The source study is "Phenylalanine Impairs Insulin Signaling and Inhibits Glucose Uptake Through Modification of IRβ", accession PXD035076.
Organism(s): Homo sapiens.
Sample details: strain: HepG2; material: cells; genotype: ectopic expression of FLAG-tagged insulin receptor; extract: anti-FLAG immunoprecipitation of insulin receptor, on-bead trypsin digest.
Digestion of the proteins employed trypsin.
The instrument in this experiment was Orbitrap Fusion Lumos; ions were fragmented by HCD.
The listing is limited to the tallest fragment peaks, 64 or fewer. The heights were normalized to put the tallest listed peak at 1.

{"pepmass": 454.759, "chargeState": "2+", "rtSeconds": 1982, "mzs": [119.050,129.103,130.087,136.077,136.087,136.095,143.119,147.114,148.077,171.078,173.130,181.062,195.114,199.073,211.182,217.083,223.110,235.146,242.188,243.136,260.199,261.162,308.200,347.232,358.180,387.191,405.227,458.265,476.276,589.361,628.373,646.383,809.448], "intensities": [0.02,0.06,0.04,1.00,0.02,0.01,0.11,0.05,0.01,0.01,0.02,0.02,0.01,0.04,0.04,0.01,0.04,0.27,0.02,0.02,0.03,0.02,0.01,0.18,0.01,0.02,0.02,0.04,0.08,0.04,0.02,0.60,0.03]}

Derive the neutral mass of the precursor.
That works out to 907.503 Da: (m/z − 1.00728) × 2.

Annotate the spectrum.
129.10: y1-H2O
130.09: y1-NH3
136.08: immonium Y
147.11: y1
199.07: int. ES-H2O
217.08: int. ES
235.15: a2
242.19: y2-H2O
243.14: int. LE
260.20: y2
347.23: y3
387.19: int. GLES
405.23: y7++
458.27: y4-H2O
476.28: y4
589.36: y5
628.37: y6-H2O
646.38: y6
809.45: y7

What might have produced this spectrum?
VYGLESLK [confident, 99%]

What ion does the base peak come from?
m/z 136.077 is identified as immonium Y, representing the immonium ion of tyrosine.

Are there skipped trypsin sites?
No, none.

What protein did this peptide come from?
Insulin receptor (INSR, P06213), residues 93 to 100.

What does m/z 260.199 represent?
The peak at m/z 260.199 is the ion y2, which here means the last 2 residues (LK), charge 1+.